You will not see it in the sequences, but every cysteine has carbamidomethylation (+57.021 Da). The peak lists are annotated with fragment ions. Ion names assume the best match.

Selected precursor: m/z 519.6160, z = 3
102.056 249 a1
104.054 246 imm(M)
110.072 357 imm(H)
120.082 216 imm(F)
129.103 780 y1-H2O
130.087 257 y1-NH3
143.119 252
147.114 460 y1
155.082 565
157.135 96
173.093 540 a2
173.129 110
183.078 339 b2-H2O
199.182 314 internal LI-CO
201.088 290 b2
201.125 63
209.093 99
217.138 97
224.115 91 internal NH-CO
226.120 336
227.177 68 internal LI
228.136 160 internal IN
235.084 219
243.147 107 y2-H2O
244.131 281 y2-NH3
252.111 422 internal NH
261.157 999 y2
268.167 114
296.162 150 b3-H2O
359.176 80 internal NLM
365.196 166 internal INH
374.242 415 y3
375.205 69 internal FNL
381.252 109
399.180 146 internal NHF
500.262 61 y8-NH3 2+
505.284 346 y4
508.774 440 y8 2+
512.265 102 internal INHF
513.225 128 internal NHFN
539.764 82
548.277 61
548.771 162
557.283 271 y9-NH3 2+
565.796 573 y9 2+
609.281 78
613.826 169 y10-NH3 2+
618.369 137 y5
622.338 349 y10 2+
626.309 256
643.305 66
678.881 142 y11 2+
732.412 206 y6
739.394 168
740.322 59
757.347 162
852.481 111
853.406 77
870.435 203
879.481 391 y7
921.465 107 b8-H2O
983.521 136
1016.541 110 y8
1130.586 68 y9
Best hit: EALINHFNLMINK
Posterior probability: 99%
Modified residues: none | Monoisotopic mass: 1555.8181 Da | Precursor error: +5.2 ppm | Share of listed intensity explained: 75% | Cleavages seen: 11 of 12 | From protein: Sterile alpha motif domain-containing protein 9 (SAMD9, Q5K651) | Residues: 258-270 | Organism: Homo sapiens | Observed mass: 1555.826 Da

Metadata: The origin of the sample is Homo sapiens. The sample: material: saliva; clinical group: healthy; fraction: 8. The digest was prepared with trypsin. Fragmentation method: HCD.